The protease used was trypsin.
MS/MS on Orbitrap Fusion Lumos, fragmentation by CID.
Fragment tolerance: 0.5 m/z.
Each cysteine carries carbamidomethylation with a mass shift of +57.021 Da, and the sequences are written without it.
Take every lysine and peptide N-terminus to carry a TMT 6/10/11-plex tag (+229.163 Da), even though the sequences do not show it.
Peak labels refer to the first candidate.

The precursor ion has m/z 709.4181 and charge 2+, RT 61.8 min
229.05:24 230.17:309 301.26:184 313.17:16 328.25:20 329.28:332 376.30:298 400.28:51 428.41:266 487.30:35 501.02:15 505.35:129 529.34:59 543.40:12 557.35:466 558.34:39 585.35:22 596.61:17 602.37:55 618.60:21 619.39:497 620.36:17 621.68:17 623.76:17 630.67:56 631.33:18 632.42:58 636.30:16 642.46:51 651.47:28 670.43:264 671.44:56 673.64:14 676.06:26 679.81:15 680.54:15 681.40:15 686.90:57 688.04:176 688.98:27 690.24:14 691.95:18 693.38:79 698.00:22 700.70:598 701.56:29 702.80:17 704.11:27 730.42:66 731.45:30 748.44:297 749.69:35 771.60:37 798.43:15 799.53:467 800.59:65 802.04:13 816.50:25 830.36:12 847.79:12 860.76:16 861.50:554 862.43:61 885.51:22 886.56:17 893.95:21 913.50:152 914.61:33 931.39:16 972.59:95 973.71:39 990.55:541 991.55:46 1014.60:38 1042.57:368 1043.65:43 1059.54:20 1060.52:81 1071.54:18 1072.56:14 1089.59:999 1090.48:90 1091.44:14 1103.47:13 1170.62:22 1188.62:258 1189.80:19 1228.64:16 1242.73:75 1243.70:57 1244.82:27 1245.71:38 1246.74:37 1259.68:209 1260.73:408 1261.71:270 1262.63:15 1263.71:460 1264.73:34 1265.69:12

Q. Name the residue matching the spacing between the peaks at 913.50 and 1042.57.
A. That is a gap of 129.07, so it matches glutamate (E) (residue mass 129.04).

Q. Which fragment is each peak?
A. 301.26 (a1), 329.28 (b1), 376.30 (y1), 400.28 (a2), 428.41 (b2), 505.35 (y2), 529.34 (a3), 557.35 (b3), 558.34 (b3 iso1), 602.37 (y3-NH3), 619.39 (y3), 620.36 (y3 iso1), 642.46 (a4), 670.43 (b4), 671.44 (b4 iso1), 700.70 (precursor-H2O++), 730.42 (y4-H2O), 748.44 (y4), 771.60 (a5), 799.53 (b5), 800.59 (b5 iso1), 861.50 (y5), 862.43 (y5 iso1), 885.51 (a6), 913.50 (b6), 914.61 (b6 iso1), 972.59 (y6-H2O), 973.71 (y6-H2O iso1), 990.55 (y6), 991.55 (y6 iso1), 1014.60 (a7), 1042.57 (b7), 1043.65 (b7 iso1), 1089.59 (y7), 1090.48 (y7 iso1)

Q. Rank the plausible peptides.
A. VVELENEK [99%]

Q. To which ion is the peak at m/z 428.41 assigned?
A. m/z 428.41 is identified as b2, representing the first 2 residues (VV), charge 1+.

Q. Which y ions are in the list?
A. y1, y2, y3, y4, y5, y6 and y7.